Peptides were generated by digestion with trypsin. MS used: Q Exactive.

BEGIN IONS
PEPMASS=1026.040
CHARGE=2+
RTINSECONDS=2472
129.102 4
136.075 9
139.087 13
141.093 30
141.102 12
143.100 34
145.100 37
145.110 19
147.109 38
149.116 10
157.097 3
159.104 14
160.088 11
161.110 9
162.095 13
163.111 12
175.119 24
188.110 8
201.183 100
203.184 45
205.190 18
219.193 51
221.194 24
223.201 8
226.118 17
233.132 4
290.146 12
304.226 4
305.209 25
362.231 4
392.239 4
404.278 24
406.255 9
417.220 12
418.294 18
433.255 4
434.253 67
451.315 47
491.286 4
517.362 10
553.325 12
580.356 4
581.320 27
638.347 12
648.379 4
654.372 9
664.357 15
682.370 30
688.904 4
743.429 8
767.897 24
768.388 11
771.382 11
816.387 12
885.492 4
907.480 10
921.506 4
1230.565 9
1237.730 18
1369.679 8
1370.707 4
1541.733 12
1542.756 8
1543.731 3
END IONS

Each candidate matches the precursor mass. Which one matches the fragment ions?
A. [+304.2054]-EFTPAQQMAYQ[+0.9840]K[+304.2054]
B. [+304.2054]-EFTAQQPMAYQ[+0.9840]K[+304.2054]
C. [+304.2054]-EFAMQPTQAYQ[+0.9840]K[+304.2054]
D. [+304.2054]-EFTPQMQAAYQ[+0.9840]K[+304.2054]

[+304.2054]-EFTPQMQAAYQ[+0.9840]K[+304.2054], listed as D. b and y ions matched: 6 for A, 6 for B, 5 for C and 8 for D.

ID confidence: 99%
Peak labels:
y1: 451.315
y2: 580.356
y3: 743.429
y5: 885.492
b1: 434.253
b2: 581.320
b3: 682.370
b5: 907.480
b3-18: 664.357
a1: 406.255
a2: 553.325
a3: 654.372
Imm-Y: 136.075
cleaved tag: 305.209